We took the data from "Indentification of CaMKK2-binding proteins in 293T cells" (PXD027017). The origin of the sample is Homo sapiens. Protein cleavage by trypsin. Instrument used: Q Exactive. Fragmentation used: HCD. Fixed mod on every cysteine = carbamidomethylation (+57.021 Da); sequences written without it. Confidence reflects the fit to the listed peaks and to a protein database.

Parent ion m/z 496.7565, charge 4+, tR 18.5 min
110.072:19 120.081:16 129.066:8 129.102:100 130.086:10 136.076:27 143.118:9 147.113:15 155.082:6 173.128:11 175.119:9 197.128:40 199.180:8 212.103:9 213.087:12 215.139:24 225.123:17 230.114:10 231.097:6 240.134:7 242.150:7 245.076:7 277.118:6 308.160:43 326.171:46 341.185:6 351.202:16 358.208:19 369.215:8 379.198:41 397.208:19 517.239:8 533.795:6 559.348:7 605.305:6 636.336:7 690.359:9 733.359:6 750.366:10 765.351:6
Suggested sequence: KQYNAPTDHGLCIKPNK
Estimated confidence: high, 90%
Molecular formula: C86H138N26O26S; Calculated mass: 1982.9996 Da; Intensity explained: 38%; Cleavages seen: 4 of 16; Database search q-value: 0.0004; Measured neutral mass: 1982.997 Da
Explained peaks:
110.072 19 H immonium
120.081 16 b2-18^2+
129.066 8 none
129.102 100 y1-18
130.086 10 y1-17
136.076 27 Y immonium
143.118 9 none
147.113 15 y1
155.082 6 none
173.128 11 none
175.119 9 none
197.128 40 none
199.180 8 none
212.103 9 none
213.087 12 none
215.139 24 none
225.123 17 none
230.114 10 none
231.097 6 none
240.134 7 b2-17
242.150 7 none
245.076 7 none
277.118 6 none
308.160 43 none
326.171 46 none
341.185 6 y3-17
351.202 16 none
358.208 19 y3
369.215 8 none
379.198 41 none
397.208 19 none
517.239 8 b4-17
533.795 6 y9^2+
559.348 7 none
605.305 6 b5
636.336 7 none
690.359 9 y12^2+
733.359 6 none
750.366 10 none
765.351 6 none